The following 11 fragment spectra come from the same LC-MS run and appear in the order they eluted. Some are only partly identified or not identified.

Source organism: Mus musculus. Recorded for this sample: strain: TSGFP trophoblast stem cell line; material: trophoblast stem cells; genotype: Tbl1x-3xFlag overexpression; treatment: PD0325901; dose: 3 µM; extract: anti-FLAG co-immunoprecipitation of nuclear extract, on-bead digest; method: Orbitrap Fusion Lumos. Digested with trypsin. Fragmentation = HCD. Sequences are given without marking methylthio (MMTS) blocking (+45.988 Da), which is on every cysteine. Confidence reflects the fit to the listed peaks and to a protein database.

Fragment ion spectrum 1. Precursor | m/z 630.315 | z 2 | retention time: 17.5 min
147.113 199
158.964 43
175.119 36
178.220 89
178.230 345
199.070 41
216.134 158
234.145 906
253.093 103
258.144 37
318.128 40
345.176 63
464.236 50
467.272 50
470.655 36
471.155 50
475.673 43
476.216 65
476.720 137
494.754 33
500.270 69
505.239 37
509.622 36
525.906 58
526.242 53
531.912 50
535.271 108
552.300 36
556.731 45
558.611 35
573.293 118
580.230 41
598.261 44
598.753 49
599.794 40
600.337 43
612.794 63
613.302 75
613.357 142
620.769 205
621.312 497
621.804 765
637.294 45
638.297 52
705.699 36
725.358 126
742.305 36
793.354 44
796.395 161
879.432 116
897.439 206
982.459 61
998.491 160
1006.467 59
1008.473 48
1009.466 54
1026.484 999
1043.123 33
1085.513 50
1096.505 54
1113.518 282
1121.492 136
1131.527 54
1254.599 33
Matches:
1. NPVREEATESK	99%
Mods: none
Matched intensity: 65%
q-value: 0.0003
Measured neutral mass: 1258.615 Da
Residues the ladder does not order: P2-R4
Peak annotations: 147.11 (y1), 216.13 (y2-H2O), 234.15 (y2), 318.13 (internal-TES), 345.18 (y3-H2O), 464.24 (y4), 467.27 (b4), 535.27 (y5), 573.29 (y10^2+), 621.31 (p-H2O^2+), 621.80 (p-NH3^2+), 725.36 (b6), 793.35 (y7), 796.40 (b7), 879.43 (b8-H2O), 897.44 (b8), 998.49 (a9), 1008.47 (b9-H2O), 1009.47 (b9-NH3), 1026.48 (b9), 1113.52 (b10)

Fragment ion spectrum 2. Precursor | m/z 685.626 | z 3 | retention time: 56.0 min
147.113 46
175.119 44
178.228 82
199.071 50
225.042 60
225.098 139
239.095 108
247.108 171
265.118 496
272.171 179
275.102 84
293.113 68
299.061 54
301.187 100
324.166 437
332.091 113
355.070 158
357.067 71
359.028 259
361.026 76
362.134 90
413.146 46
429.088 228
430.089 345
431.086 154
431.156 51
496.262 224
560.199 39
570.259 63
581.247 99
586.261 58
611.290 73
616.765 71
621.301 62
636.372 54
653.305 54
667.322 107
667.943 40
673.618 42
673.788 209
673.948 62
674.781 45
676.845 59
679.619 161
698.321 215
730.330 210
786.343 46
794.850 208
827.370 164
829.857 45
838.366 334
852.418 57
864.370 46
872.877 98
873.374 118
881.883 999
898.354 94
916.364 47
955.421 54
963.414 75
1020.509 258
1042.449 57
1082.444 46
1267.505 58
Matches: no confident match
Measured neutral mass: 2053.856 Da

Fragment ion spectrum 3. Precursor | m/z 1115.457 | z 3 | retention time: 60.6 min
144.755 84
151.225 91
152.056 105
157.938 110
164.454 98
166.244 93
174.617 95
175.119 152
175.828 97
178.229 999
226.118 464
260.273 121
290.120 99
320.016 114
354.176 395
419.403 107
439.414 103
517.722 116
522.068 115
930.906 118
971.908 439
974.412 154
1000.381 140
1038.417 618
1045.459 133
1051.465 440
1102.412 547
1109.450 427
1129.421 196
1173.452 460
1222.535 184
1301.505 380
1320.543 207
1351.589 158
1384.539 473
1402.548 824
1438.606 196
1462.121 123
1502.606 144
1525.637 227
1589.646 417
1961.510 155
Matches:
1. SM(ox)ANEANHEETATPQQSSELASMEM(diox)NESSR	20%
2. SM(ox)ANEANHEETATPQQSSELASM(diox)EMNESSR	15%
The peaks do not settle the modification site.
Measured neutral mass: 3343.349 Da
Peak annotations, taking the likeliest candidate: 175.12 (y1), 226.12 (internal-PQ), 354.18 (internal-PQQ), 971.91 (y17^2+), 1000.38 (b9), 1102.41 (y9), 1109.45 (p-H2O^3+), 1129.42 (b10), 1173.45 (y10), 1301.51 (b12), 1384.54 (b13-H2O), 1402.55 (b13), 1502.61 (y13), 1589.65 (y14)

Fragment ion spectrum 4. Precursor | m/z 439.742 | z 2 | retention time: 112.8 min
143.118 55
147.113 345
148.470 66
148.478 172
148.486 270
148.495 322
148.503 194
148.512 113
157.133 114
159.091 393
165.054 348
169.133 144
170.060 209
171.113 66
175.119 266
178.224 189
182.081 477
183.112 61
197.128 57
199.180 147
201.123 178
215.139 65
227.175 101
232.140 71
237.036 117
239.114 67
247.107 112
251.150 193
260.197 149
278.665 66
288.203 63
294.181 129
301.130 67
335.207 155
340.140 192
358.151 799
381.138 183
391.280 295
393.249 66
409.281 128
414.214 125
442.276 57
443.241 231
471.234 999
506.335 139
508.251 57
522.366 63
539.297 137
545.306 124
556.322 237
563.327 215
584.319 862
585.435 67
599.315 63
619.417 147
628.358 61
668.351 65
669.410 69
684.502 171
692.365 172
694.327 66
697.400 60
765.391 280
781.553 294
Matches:
1. IGYHLLY	98%
Mods: none
Matched intensity: 37%
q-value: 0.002
Measured neutral mass: 877.469 Da
Residues the ladder does not order: none
Peak annotations: 143.12 (a2), 171.11 (b2), 182.08 (y1), 358.15 (internal-GYH), 414.21 (internal-YHL), 443.24 (a4), 471.23 (b4), 545.31 (y4), 556.32 (a5), 584.32 (b5), 669.41 (a6), 697.40 (b6), 765.39 (y6)

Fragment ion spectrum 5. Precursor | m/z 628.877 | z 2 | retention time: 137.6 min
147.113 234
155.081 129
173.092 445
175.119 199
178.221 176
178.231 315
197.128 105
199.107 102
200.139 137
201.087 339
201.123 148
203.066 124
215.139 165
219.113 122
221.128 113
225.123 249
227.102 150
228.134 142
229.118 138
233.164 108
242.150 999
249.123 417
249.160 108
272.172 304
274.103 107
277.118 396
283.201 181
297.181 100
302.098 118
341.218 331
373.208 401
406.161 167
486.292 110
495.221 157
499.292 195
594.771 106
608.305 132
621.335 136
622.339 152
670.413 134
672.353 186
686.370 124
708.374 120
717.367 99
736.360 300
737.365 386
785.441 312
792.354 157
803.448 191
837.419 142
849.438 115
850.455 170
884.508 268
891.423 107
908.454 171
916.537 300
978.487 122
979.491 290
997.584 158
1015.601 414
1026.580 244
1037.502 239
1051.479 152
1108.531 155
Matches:
1. IQVLTDKIDVL	75%
Measured neutral mass: 1255.739 Da
Peak annotations: 225.12 (b2-NH3), 242.15 (b2), 341.22 (b3), 785.44 (y7-H2O), 803.45 (y7), 916.54 (y8), 997.58 (y9-H2O), 1015.60 (y9), 1026.58 (b9)

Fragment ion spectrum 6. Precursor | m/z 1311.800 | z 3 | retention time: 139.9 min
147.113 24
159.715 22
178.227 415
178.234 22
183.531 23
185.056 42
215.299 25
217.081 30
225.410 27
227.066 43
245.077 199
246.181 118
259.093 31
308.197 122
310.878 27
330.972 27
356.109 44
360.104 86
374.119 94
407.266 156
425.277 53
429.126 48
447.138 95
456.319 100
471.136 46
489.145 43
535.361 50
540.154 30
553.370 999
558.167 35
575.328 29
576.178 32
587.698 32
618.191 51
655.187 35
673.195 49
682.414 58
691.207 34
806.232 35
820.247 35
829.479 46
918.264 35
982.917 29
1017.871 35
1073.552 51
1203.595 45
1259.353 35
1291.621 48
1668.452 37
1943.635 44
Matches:
1. EDSDEDEDEEDEDDSDEDEDDEEEDEFEPPIVK with an M+1 precursor	90%
Mods: none
Matched intensity: 66%
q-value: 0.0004
Measured neutral mass: 3932.378 Da (M+1 peak)
Residues the ladder does not order: E1-D2, S3-D4, D8-E24, D25-E26, P30-I31
Peak annotations: 147.11 (y1), 217.08 (a2), 227.07 (b2-H2O), 245.08 (b2), 246.18 (y2), 259.09 (internal-EE), 308.20 (internal-PPI), 356.11 (internal-EDE-H2O), 360.10 (internal-DED), 374.12 (internal-EDE), 407.27 (internal-PPIV), 429.13 (b4-H2O), 447.14 (b4), 456.32 (y4), 489.15 (internal-DEDE), 553.37 (y5), 558.17 (b5-H2O), 576.18 (b5), 673.20 (b6-H2O), 682.41 (y6), 691.21 (b6), 820.25 (b7), 829.48 (y7), 1073.55 (y9)

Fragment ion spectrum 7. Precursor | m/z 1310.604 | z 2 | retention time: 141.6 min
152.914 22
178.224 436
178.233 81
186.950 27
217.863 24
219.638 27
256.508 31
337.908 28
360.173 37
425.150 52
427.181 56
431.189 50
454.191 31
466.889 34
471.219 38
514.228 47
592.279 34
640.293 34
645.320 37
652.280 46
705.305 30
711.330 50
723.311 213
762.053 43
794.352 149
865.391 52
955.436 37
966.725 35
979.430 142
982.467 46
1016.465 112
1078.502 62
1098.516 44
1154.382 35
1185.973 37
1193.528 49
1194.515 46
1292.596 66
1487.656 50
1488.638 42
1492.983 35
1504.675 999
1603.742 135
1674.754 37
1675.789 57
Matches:
1. TSNQTLDGQAVPDVDVNAAAQVCEK with an M+1 precursor	99%
Mods: only the fixed ones
Matched intensity: 63%
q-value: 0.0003
Measured neutral mass: 2619.193 Da (M+1 peak)
Residues the ladder does not order: T1-Q4, T5-L6, D7-A10, P12-D13, Q21-V22, C23-K25
Peak annotations: 425.15 (y3), 427.18 (internal-PDVD), 431.19 (b4), 514.23 (b5-H2O), 640.29 (internal-PDVDVN), 645.32 (b6), 652.28 (y5), 705.31 (y6-H2O), 723.31 (y6), 794.35 (y7), 865.39 (y8), 979.43 (y9), 1016.47 (b10), 1078.50 (y10), 1193.53 (y11), 1292.60 (y12), 1487.66 (y14-NH3), 1504.68 (y14), 1603.74 (y15)

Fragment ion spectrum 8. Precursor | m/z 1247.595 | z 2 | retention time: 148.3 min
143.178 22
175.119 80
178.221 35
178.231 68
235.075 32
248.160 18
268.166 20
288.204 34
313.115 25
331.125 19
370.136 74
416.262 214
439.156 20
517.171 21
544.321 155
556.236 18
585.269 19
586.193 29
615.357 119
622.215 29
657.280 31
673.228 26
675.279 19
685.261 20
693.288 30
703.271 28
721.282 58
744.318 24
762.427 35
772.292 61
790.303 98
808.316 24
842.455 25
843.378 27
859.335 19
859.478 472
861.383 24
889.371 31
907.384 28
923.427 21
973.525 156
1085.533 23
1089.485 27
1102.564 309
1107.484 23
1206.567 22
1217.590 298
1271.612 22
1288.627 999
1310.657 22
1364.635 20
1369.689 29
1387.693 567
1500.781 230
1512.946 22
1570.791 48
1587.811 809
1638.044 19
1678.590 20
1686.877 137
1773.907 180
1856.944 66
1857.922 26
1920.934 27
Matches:
1. VSN(deam)GAGSM(ox)SVSLVADENPFAQGALR	90%
Mods: deamidation on N3 and oxidation on M8
Matched intensity: 88%
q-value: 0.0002
Measured neutral mass: 2493.175 Da
Residues the ladder does not order: V1-S7, G22-A23
Peak annotations: 175.12 (y1), 235.08 (internal-SM(ox)), 288.20 (y2), 331.13 (internal-SN(deam)GA), 416.26 (y4), 544.32 (y5), 556.24 (b7-H2O), 615.36 (y6), 657.28 (b8-CH4SO), 693.29 (a8), 703.27 (b8-H2O), 721.28 (b8), 744.32 (b9-CH4SO), 762.43 (y7), 790.30 (b9-H2O), 808.32 (b9), 842.46 (y8-NH3), 843.38 (b10-CH4SO), 859.48 (y8), 889.37 (b10-H2O), 907.38 (b10), 973.53 (y9), 1085.53 (y10-NH3), 1089.49 (b12-H2O), 1102.56 (y10), 1206.57 (b13), 1217.59 (y11), 1271.61 (y12-NH3), 1288.63 (y12), 1369.69 (y13-H2O), 1387.69 (y13), 1500.78 (y14), 1570.79 (y15-NH3), 1587.81 (y15), 1686.88 (y16), 1773.91 (y17), 1856.94 (y18-CH4SO), 1920.93 (y18)

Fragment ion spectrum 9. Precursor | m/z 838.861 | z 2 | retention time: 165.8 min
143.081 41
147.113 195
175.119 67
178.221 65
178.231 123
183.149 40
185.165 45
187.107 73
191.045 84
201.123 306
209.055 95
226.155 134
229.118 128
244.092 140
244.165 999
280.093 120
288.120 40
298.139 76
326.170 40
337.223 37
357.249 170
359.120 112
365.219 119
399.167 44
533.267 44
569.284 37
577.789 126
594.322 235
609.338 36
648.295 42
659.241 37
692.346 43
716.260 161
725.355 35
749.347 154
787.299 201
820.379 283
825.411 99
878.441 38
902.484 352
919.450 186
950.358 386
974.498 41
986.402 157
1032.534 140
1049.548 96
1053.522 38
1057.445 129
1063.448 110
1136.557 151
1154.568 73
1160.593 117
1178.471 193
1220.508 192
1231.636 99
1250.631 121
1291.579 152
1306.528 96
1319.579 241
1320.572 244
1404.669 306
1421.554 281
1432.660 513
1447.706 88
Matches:
1. AALN(deam)GADIYAGCCTLK	90%
Mods: deamidation on N4
Matched intensity: 18%
Measured neutral mass: 1675.707 Da
Residues the ladder does not order: G5-A6, C12-L15
Peak annotations: 143.08 (b2), 147.11 (y1), 659.24 (y5), 716.26 (y6), 787.30 (y7), 950.36 (y8), 1063.45 (y9), 1178.47 (y10), 1306.53 (y12), 1421.55 (y13)

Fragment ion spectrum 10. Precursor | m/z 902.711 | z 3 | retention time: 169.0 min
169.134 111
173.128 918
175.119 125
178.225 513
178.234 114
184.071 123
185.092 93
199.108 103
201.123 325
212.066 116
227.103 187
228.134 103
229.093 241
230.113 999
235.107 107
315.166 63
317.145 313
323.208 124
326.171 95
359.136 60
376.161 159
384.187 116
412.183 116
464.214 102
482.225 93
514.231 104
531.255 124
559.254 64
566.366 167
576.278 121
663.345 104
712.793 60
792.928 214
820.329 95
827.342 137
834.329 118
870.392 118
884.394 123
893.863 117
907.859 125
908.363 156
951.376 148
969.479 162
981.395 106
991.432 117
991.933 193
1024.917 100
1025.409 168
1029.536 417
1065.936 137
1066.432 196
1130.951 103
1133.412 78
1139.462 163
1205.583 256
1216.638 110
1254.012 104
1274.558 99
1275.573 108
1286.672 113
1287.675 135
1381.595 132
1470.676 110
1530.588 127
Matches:
1. SLNNFCSQIGDDRPISYCHFSPN	90%
Mods: only the fixed ones
Matched intensity: 39%
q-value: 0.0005
Measured neutral mass: 2705.111 Da
Residues the ladder does not order: S1-L2, S7-I9, G10-H19, P22-N23
Peak annotations: 173.13 (a2), 201.12 (b2), 230.11 (y2), 315.17 (b3), 317.15 (y3), 376.16 (internal-NNF), 412.18 (b4-NH3), 464.21 (y4), 559.25 (b5-NH3), 576.28 (b5), 827.34 (y14^2+), 991.43 (y17^2+), 991.93 (y17^2+ M+1), 1065.94 (y18^2+), 1066.43 (y18^2+ M+1), 1130.95 (y19-NH3^2+), 1139.46 (y19^2+)

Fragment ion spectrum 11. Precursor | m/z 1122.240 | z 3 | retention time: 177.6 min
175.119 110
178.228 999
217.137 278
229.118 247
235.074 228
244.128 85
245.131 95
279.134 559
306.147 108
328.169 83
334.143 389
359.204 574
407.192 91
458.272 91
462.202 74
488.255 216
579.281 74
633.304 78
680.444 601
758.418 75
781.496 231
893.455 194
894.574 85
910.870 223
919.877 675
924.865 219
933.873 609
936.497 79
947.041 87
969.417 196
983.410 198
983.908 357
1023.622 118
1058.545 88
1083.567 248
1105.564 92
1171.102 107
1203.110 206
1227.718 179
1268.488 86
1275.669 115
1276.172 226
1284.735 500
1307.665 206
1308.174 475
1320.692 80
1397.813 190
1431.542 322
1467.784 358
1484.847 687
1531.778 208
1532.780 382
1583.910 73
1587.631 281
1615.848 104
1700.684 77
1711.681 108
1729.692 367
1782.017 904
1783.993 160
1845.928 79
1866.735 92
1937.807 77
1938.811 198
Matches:
1. MITAAYVPLPTYHNLFPDSM(ox)TATQ(deam)LLVPSR	50%
2. MITAAYVPLPTYHN(deam)LFPDSM(ox)TATQLLVPSR	30%
The peaks do not settle the modification site.
Measured neutral mass: 3363.698 Da
Peak annotations, taking the likeliest candidate: 175.12 (y1), 217.14 (a2), 245.13 (b2), 328.17 (b3-H2O), 359.20 (y3), 458.27 (y4), 488.26 (b5), 633.30 (b6-H2O), 1171.10 (y21-CH4SO^2+), 1203.11 (y21^2+), 1276.17 (y23-CH4SO^2+), 1308.17 (y23^2+), 1320.69 (y12), 1532.78 (y14)